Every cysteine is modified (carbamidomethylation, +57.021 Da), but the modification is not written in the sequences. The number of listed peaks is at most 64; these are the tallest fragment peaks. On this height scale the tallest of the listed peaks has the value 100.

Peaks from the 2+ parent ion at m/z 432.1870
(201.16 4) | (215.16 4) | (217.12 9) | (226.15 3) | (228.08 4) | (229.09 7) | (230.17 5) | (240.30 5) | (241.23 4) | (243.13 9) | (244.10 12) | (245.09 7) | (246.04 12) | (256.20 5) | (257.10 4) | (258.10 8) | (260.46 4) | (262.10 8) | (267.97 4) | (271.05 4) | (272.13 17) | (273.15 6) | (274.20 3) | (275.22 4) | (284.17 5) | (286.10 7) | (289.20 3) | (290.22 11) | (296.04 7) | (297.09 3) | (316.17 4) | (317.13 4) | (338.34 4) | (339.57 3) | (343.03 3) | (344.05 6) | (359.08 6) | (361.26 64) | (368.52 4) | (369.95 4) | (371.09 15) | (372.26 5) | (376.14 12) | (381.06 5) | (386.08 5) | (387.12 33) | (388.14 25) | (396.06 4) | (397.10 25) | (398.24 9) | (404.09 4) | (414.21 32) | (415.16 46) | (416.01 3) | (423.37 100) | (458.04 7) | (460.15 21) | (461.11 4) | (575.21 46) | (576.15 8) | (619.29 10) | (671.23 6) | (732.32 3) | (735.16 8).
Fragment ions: y2 = 290.22, y3 = 361.26, y4 = 460.15, y5 = 575.21, y6 = 735.16, b3 = 404.09, y3-NH3 = 344.05, b2-H2O = 271.05, b3-H2O = 386.08, b3-NH3 = 387.12, b6-H2O = 671.23, a3 = 376.14, b2-NH3 or y2-H2O = 272.13, parent-H2O++ = 423.37, y4 iso1 = 461.11, y5 iso1 = 576.15
Possible peptides:
* QCDVADR (98%)
Molecular formula: C32H54N12O14S
Precursor error: -1.0 ppm
Explained intensity: 48%
Protein: Uncharacterized oxidoreductase DltE (dltE, P39577)
Measured neutral mass: 862.359 Da
Stretches of unproven order: D6-R7

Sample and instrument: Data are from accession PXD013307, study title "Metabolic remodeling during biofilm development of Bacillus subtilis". This one is from Bacillus subtilis subsp. subtilis NCIB 3610 = ATCC 6051 = DSM 10. The proteins were cleaved with trypsin. MS/MS fragmentation: HCD. Fragment tolerance: 0.5 m/z.